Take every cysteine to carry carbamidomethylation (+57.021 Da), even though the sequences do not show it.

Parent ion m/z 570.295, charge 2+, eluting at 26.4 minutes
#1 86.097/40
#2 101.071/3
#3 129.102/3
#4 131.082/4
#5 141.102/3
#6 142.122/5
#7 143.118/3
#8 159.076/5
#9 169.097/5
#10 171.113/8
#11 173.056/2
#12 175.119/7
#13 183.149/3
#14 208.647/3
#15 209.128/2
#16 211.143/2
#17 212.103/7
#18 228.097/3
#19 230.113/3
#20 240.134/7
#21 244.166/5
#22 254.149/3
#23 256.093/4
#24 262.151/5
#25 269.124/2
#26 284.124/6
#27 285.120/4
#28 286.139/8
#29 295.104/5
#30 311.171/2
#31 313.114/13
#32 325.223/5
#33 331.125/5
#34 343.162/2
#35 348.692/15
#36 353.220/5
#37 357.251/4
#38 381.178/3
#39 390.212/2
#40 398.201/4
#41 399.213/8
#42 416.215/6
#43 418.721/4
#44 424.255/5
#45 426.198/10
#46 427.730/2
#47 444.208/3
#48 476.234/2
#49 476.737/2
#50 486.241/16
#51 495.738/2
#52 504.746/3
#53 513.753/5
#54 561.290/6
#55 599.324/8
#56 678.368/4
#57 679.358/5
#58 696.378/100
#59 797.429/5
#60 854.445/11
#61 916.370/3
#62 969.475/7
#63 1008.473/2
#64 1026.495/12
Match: LGDGTPLSHSR
Estimated probability: 99%
Mods: none; Molecular formula: C47H78N16O17; Backbone bonds with an ion: 10 of 10; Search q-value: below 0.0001; Source protein: Phenylacetic acid degradation protein PaaC (RAM_07955, A0A9R0NT28); Location: 185-195; Taxon: Amycolatopsis mediterranei
Identified fragments:
#1 86.097/40 = imm L/I
#2 101.071/3 = ?
#3 129.102/3 = ?
#4 131.082/4 = internal GT-CO
#5 141.102/3 = ?
#6 142.122/5 = ?
#7 143.118/3 = a2
#8 159.076/5 = internal GT
#9 169.097/5 = ?
#10 171.113/8 = b2
#11 173.056/2 = internal GD
#12 175.119/7 = y1
#13 183.149/3 = internal PL-CO
#14 208.647/3 = ?
#15 209.128/2 = ?
#16 211.143/2 = internal PL
#17 212.103/7 = ?
#18 228.097/3 = ?
#19 230.113/3 = ?
#20 240.134/7 = ?
#21 244.166/5 = ?
#22 254.149/3 = ?
#23 256.093/4 = ?
#24 262.151/5 = y2
#25 269.124/2 = ?
#26 284.124/6 = ?
#27 285.120/4 = ?
#28 286.139/8 = b3
#29 295.104/5 = ?
#30 311.171/2 = ?
#31 313.114/13 = ?
#32 325.223/5 = ?
#33 331.125/5 = internal GDGT
#34 343.162/2 = b4
#35 348.692/15 = y6²⁺
#36 353.220/5 = ?
#37 357.251/4 = ?
#38 381.178/3 = ?
#39 390.212/2 = y7-H2O²⁺
#40 398.201/4 = ?
#41 399.213/8 = y3
#42 416.215/6 = a5
#43 418.721/4 = y8-H2O²⁺
#44 424.255/5 = ?
#45 426.198/10 = b5-H2O
#46 427.730/2 = y8²⁺
#47 444.208/3 = b5
#48 476.234/2 = y9-H2O²⁺
#49 476.737/2 = y9-H2O²⁺ 13C
#50 486.241/16 = y4
#51 495.738/2 = ?
#52 504.746/3 = y10-H2O²⁺
#53 513.753/5 = y10²⁺
#54 561.290/6 = precursor-H2O²⁺
#55 599.324/8 = y5
#56 678.368/4 = y6-H2O
#57 679.358/5 = y6-NH3
#58 696.378/100 = y6
#59 797.429/5 = y7
#60 854.445/11 = y8
#61 916.370/3 = ?
#62 969.475/7 = y9
#63 1008.473/2 = y10-H2O
#64 1026.495/12 = y10

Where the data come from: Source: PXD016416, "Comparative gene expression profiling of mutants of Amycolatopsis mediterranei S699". In terms of species, the sample is from Amycolatopsis mediterranei S699. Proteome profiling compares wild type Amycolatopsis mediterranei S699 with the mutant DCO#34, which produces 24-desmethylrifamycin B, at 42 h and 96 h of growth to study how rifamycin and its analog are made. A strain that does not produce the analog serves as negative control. Experimental condition: material: cells. Digestion protease: trypsin. Measurements were performed with Q Exactive as the instrument.